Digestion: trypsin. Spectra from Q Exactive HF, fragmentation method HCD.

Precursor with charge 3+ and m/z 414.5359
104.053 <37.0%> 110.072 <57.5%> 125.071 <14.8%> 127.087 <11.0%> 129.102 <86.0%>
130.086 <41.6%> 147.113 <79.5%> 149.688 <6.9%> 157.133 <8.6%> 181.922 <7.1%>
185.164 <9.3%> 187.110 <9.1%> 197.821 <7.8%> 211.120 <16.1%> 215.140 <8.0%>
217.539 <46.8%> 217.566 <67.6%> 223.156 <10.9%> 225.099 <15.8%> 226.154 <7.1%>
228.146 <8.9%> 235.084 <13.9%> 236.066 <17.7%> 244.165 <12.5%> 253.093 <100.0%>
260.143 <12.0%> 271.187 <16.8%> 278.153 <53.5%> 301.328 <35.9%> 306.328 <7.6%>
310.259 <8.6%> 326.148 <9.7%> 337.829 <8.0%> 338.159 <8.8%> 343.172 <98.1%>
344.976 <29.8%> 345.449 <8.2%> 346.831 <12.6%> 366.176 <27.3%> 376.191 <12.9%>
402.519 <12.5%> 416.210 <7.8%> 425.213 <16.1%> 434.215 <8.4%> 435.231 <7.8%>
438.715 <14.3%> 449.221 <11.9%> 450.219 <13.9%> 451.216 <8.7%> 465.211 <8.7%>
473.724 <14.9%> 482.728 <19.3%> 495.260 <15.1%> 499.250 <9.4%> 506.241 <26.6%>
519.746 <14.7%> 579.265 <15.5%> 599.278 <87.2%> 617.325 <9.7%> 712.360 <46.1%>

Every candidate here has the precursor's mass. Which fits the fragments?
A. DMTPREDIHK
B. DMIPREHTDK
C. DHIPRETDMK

C - DHIPRETDMK. b and y ions matched: 1 for A, 1 for B and 8 for C.

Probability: 0.99
Peak identities:
- 147.113: y(1)+
- 278.153: y(2)+
- 438.715: y(7)++
- 495.260: y(8)++
- 253.093: b(2)+
- 366.176: b(3)+
- 425.213: b(7)++
- 482.728: b(8)++
- 129.102: y(1)-H2O+
- 130.086: y(1)-NH3+
- 260.143: y(2)-H2O+
- 235.084: b(2)-H2O+
- 416.210: b(7)-H2O++
- 473.724: b(8)-H2O++
- 225.099: a(2)+
- 599.278: int(PRETD)
- 104.053: immonium M
- 110.072: immonium H